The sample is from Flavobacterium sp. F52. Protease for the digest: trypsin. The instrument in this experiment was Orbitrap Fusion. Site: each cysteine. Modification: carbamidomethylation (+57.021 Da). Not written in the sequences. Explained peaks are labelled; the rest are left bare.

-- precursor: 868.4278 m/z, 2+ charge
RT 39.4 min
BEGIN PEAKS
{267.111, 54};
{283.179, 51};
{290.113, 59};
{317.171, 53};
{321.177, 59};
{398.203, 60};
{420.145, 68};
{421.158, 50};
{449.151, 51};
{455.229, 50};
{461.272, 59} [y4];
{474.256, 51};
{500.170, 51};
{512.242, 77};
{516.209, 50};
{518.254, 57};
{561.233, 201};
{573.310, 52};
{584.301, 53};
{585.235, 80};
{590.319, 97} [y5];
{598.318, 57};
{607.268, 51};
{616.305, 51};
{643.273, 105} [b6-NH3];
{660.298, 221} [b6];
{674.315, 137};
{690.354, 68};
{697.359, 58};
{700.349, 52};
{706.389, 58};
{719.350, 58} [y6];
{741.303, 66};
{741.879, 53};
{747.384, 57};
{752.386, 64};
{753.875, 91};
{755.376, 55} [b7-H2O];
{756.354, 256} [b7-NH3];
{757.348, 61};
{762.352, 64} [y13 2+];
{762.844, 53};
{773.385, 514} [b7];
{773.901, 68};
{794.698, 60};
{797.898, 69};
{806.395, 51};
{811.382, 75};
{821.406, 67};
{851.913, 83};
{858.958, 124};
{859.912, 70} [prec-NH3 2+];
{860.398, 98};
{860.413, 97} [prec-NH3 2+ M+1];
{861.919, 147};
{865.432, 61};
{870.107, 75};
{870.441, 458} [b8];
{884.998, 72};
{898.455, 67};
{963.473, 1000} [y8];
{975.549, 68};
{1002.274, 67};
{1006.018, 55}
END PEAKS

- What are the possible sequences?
  LVADNM(+15.99)IPFEEINSK
Match confidence: very strong

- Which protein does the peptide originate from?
  Glutamate dehydrogenase/leucine dehydrogenase (SAMN02927916_3520, A0ABY0LZF2, Flavobacterium anhuiense), residues 265 to 279 (not unique: other genes encoding it, 2).

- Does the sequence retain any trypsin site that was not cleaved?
  It has none.

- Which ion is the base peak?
  It is y8 at m/z 963.473: the last 8 residues (PFEEINSK), charge 1+.

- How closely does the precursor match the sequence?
  Taking 868.4322 as the calculated m/z, the error equals -5.1 ppm.